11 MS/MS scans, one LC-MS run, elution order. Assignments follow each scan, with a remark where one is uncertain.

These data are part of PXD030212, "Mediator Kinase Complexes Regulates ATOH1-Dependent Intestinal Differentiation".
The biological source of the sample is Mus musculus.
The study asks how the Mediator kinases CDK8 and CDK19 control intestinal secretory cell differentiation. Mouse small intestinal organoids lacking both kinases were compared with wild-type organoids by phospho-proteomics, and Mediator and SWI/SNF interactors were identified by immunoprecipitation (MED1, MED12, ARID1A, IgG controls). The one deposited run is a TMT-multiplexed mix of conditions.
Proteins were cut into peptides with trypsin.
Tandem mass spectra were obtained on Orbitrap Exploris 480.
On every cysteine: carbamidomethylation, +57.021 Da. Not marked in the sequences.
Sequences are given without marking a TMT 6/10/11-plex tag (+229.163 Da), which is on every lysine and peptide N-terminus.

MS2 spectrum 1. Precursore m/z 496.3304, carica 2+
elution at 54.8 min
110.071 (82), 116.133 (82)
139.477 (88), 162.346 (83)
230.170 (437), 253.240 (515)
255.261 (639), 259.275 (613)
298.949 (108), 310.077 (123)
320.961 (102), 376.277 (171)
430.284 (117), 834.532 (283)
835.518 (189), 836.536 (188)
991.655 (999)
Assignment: no confident match

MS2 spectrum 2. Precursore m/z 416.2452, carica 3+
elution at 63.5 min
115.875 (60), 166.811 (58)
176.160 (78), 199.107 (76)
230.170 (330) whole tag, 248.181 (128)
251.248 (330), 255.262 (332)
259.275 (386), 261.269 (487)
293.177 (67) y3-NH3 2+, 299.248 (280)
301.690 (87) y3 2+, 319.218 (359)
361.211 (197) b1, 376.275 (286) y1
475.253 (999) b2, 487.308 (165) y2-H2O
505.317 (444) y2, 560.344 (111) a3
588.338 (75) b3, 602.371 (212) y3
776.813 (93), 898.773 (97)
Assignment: MNLGPEK
Reliability: 90%
Other possibilities: n/a
Calculated monoisotopic mass: 1245.7157 Da; Error: -1.5 ppm; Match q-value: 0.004; Taxon: Mus musculus

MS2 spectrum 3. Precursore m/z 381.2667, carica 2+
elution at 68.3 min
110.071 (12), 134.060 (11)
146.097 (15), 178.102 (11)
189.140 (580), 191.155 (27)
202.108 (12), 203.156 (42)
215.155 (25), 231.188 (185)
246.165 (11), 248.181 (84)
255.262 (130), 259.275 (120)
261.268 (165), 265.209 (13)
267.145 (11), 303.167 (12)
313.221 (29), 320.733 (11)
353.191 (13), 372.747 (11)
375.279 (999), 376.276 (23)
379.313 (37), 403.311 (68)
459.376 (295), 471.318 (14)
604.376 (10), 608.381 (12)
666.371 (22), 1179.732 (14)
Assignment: unassigned

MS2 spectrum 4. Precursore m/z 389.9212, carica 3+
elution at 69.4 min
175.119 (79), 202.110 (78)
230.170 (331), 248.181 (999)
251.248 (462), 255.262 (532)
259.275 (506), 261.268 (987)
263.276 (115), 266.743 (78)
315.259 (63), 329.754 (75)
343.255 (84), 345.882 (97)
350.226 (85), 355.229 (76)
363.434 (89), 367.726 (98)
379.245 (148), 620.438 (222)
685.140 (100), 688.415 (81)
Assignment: no reliable match

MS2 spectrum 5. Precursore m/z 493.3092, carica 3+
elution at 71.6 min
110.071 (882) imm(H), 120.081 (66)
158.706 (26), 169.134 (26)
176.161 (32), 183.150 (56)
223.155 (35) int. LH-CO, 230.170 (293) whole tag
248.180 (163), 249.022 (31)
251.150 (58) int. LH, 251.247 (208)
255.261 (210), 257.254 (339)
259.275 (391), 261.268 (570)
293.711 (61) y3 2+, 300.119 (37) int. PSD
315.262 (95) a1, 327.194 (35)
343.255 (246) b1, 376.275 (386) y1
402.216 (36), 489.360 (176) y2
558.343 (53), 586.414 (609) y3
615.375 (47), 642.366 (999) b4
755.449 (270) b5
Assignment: LPSDLHPIK
Reliability: 90%
Other possibilities: n/a
Calculated monoisotopic mass: 1476.9070 Da; Error: -0.8 ppm; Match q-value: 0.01; Taxon: Mus musculus

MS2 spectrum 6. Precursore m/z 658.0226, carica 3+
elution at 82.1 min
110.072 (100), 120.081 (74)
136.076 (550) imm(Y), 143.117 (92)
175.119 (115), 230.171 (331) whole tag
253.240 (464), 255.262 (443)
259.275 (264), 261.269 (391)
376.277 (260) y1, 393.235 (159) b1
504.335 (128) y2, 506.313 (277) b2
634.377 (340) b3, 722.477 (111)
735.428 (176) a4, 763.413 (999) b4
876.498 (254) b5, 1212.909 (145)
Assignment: YLQEIYNSNNQK
Reliability: 95%
Other possibilities: n/a
Calculated monoisotopic mass: 1971.0467 Da; Error: -0.4 ppm; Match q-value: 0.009; Taxon: Mus musculus

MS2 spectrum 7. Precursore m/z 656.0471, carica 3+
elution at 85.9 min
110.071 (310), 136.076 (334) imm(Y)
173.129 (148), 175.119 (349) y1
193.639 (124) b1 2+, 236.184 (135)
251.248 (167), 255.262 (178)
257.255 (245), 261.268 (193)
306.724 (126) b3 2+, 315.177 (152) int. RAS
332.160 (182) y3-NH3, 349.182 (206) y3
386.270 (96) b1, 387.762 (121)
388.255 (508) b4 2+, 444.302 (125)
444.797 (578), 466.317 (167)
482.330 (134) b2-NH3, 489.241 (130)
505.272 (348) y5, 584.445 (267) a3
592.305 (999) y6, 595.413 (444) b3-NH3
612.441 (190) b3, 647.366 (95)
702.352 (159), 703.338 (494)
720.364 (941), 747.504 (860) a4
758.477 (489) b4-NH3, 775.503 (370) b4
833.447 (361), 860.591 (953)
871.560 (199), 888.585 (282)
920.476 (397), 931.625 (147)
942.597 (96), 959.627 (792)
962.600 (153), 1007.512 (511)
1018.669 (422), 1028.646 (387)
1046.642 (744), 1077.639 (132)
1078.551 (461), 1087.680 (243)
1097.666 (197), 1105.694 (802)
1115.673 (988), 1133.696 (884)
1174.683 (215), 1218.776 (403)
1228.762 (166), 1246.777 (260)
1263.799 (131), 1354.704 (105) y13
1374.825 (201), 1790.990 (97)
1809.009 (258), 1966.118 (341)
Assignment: RLIYRASTLASGVSSR
Reliability: 45%
Other possibilities: n/a

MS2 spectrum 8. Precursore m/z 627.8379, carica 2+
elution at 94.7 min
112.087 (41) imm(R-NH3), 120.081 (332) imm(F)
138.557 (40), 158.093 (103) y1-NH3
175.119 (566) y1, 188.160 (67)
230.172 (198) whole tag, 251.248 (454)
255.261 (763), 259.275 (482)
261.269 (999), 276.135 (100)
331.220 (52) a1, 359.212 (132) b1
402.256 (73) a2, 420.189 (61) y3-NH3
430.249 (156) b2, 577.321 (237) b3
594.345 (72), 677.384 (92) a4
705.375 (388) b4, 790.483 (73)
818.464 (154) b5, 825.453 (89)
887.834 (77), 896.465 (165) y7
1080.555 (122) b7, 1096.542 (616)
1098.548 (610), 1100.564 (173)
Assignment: EAFQLFDR
Reliability: 90%
Other possibilities: n/a
Calculated monoisotopic mass: 1253.6607 Da; Error: +0.4 ppm; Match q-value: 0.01; Taxon: Mus musculus

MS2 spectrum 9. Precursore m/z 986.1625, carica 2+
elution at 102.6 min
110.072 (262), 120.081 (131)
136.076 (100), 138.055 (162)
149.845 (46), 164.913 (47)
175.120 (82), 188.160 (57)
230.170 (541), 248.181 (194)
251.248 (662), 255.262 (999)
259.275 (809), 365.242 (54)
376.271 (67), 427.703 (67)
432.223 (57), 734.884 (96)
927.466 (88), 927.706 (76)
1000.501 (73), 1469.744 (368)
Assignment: none found

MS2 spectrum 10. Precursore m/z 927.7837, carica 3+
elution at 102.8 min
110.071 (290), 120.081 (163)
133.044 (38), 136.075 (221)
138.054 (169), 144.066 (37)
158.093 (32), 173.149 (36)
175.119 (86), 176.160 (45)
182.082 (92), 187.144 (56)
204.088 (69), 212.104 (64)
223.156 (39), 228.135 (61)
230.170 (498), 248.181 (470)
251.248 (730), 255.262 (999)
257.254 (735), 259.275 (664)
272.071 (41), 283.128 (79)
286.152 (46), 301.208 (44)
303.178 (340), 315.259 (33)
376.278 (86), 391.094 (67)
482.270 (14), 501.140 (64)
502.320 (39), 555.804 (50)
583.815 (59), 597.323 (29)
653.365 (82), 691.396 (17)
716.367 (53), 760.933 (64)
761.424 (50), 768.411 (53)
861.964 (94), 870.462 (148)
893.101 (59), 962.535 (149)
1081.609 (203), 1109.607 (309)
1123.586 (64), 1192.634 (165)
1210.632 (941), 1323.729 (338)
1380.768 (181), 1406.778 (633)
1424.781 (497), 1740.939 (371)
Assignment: unidentified

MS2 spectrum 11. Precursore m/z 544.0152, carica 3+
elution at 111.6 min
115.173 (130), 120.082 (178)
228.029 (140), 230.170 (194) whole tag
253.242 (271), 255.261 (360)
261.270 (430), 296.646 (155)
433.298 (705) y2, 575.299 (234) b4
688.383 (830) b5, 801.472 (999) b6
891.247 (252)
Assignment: NSSGILLVALGK
Reliability: 85%
Other possibilities: n/a
Calculated monoisotopic mass: 1629.0231 Da; Error: +0.4 ppm; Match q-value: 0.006; Taxon: Mus musculus